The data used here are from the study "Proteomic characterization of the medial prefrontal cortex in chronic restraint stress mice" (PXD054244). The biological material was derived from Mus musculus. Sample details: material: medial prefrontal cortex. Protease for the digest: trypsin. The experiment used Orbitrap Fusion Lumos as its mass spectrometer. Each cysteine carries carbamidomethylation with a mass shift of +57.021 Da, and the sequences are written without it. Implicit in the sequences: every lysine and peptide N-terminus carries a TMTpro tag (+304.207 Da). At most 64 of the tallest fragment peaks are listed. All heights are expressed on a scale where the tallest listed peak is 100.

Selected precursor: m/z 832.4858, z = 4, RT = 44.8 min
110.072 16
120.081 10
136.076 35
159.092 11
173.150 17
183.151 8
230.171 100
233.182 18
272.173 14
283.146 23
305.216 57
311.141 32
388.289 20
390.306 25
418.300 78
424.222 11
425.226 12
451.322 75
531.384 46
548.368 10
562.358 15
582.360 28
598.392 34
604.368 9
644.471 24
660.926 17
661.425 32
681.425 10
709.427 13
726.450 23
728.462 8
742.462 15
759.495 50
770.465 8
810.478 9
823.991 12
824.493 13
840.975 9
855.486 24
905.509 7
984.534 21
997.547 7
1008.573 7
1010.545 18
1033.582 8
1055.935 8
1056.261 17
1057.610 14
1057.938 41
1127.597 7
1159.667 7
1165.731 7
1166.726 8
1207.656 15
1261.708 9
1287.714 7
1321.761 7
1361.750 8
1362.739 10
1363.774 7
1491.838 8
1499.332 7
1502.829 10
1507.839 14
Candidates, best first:
#1 IIIDKEYYYTKEEQFK 99%
PTMs: only the fixed ones; Monoisotopic mass: 3325.8956 Da; Intensity explained: 50%; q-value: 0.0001; Measured neutral mass: 3325.914 Da; Residues whose order the peaks leave open: K5-E6, Y9-K11
Peak annotations: 418.300 = b1+, 451.322 = y1+, 305.216 = whole tag, 759.495 = b4+, 531.384 = b2+, 136.076 = imm Y, 598.392 = y2+, 661.425 = int. IDK, 390.306 = a1+, 644.471 = b3+, 855.486 = y4+, 726.450 = y3+, 984.534 = y5+, 660.926 = b6++, 742.462 = b7++, 562.358 = int. KE, 824.493 = b8++ iso1, 709.427 = y3-NH3+, 823.991 = b8++, 120.081 = imm F, 840.975 = y8++